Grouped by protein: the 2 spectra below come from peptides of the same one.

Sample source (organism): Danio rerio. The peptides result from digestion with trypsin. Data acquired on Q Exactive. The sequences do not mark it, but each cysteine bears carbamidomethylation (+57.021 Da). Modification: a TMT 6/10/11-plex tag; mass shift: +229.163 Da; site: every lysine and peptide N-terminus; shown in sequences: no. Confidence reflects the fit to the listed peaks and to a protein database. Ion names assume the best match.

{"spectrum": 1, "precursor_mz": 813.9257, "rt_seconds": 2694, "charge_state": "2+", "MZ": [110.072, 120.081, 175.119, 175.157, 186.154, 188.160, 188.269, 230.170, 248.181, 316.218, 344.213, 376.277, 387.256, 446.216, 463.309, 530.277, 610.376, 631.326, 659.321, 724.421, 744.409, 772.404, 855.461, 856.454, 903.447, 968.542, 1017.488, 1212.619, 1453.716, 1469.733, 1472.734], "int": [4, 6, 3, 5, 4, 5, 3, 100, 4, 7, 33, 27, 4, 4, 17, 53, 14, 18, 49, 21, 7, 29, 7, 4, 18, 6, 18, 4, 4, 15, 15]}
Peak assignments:
| m/z | ion |
|---|---|
| 120.081 | imm. F |
| 230.170 | intact tag |
| 316.218 | a1 |
| 344.213 | b1 |
| 376.277 | y1 |
| 387.256 | a2 |
| 463.309 | y2 |
| 530.277 | b3 |
| 610.376 | y3 |
| 631.326 | a4 |
| 659.321 | b4 |
| 724.421 | y4 |
| 744.409 | a5 |
| 772.404 | b5 |
| 855.461 | y5 |
| 903.447 | b6 |
| 968.542 | y6 |
| 1017.488 | b7 |
| 1212.619 | y8 |
Peptide: NADELMNFSK
Certainty: 99%

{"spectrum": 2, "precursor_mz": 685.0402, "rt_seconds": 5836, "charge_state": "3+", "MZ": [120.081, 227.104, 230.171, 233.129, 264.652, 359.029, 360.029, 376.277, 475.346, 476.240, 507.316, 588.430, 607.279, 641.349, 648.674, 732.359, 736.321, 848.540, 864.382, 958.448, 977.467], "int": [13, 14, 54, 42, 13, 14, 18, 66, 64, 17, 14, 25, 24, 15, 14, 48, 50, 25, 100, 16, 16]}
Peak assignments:
| m/z | ion |
|---|---|
| 230.171 | intact tag |
| 376.277 | y1 |
| 475.346 | y2 |
| 476.240 | b2 |
| 588.430 | y3 |
| 607.279 | b3 |
| 736.321 | b4 |
| 848.540 | y5 |
| 864.382 | b6 |
| 977.467 | b7 |
Peptide: DMMEAGILDPYLVK
Certainty: 99%

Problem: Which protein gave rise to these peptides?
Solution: T-complex protein 1 subunit theta isoform X1 (cct8, A0ACD6B7F7).

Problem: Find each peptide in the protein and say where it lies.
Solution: NADELMNFSK (261-270), DMMEAGILDPYLVK (491-504).

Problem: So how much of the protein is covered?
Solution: Residue count: 24 covered of 558 total (4%).